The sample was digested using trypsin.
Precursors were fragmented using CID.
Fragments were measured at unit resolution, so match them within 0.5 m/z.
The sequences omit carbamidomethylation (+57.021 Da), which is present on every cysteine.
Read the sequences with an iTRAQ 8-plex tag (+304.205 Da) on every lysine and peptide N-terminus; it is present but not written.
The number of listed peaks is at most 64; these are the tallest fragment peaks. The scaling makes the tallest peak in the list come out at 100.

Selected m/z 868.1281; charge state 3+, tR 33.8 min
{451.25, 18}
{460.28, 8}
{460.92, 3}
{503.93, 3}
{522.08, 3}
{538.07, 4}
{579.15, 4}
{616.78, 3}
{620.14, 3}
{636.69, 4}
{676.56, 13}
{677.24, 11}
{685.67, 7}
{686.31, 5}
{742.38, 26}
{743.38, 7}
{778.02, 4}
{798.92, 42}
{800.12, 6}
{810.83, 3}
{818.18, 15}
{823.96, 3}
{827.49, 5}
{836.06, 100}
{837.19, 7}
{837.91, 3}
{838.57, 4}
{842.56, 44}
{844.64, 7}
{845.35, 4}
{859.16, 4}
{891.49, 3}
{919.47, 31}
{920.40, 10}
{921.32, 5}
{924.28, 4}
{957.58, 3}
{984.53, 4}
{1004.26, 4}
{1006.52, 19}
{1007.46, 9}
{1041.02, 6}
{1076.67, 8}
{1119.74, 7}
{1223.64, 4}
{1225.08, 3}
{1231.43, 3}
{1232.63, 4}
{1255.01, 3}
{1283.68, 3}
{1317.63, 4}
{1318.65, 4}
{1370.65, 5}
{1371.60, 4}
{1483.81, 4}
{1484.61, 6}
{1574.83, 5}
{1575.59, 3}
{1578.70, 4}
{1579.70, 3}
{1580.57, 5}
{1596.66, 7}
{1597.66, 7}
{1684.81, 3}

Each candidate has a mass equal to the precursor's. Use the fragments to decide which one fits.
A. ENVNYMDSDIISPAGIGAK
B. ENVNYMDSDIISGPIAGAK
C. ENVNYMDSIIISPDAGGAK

(C)

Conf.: 99%
Matched peaks: 451.25 = y1 +K, 919.47 = y7, 460.28 = y7++, 1006.52 = y8 +S, 1119.74 = y9 +I, 1232.63 = y10 +I, 616.78 = y10++, 1370.65 = b9, 1483.81 = b10 +I, 742.38 = b10++, 1596.66 = b11 +I, 798.92 = b11++, 842.56 = b12++ +S, 1041.02 = b17++, 677.24 = b9-H2O++ or b9-NH3++, 920.40 = y7 13C, 1007.46 = y8 13C, 1371.60 = b9 13C, 1597.66 = b11 13C